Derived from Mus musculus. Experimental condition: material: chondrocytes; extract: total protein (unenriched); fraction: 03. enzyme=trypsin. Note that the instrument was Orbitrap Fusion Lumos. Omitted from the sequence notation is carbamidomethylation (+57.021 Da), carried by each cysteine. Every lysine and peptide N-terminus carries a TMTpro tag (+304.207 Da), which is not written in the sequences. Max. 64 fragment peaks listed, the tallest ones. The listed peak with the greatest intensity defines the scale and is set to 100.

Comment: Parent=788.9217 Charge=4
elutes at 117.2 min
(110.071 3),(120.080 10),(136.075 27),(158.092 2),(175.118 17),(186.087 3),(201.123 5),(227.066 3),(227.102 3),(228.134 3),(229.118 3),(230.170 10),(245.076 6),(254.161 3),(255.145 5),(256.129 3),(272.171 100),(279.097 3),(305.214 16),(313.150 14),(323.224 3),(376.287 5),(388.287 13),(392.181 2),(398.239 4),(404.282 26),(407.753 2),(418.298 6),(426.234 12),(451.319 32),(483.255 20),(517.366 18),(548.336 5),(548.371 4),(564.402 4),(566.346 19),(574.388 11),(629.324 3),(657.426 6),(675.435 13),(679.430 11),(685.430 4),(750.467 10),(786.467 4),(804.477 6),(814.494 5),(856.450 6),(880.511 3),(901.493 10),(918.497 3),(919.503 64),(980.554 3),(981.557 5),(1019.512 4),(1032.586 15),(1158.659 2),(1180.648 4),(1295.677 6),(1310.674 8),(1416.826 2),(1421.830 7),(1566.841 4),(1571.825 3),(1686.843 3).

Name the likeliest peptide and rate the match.
VLGTEDLYDYIDKYNIELDPR
Confidence in the match: 0.99
Also possible: -

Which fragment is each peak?
imm Y (136.08), y1-NH3 (158.09), y1 (175.12), internal DL-CO (201.12), internal ED-H2O (227.07), internal NI (228.13), internal DL (229.12), internal ED (245.08), y2-H2O (254.16), y2-NH3 (255.15), y2 (272.17), internal YD (279.10), whole tag (305.21), a1 (376.29), internal DLY (392.18), b1 (404.28), y4-NH3 (483.26), b2 (517.37), internal DK (548.34), b3 (574.39), y5 (629.32), b4-H2O (657.43), b4 (675.44), b5-H2O (786.47), b5 (804.48), y7 (856.45), b6-H2O (901.49), b6 (919.50), y8 (1019.51), b7 (1032.59), b9 (1310.67), y10 (1566.84)

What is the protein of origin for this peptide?
Casein kinase II subunit alpha (Csnk2a1, Q60737), residues 248 to 268.

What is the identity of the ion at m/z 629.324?
That peak, m/z 629.324, is y5: the last 5 residues (ELDPR), charge 1+.

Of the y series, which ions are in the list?
y1, y2, y5, y7, y8 and y10.

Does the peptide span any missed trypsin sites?
No cut occurred after K13, so the count is 1.